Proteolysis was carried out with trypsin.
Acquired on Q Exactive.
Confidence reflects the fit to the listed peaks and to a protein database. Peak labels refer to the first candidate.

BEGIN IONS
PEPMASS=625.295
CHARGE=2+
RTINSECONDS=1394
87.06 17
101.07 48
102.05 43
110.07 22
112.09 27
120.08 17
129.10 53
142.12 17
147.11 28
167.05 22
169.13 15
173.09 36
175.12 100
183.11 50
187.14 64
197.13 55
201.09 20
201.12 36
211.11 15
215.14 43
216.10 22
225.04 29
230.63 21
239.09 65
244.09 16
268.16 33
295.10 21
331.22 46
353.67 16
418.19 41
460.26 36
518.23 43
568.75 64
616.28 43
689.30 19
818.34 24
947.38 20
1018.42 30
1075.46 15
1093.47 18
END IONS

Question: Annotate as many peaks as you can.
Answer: E immonium (102.05); R-NH3 immonium (112.09); TA internal (173.09); y1 (175.12); a2 (187.14); b2-H2O (197.13); AE internal (201.09); b2 (215.14); b3-H2O (268.16); y2 (331.22); y5++ (353.67); y6++ (418.19); y3 (460.26); y8++ (518.23); y9++ (568.75); p-H2O++ (616.28); y5-NH3 (689.30); y6-NH3 (818.34); y7-NH3 (947.38); y8-NH3 (1018.42); b9 (1075.46)

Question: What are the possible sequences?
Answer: {"LTAEEMDERR": 0.99}

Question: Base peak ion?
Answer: Ion: y1. m/z: 175.12. Corresponds to the last residue (R), charge 1+.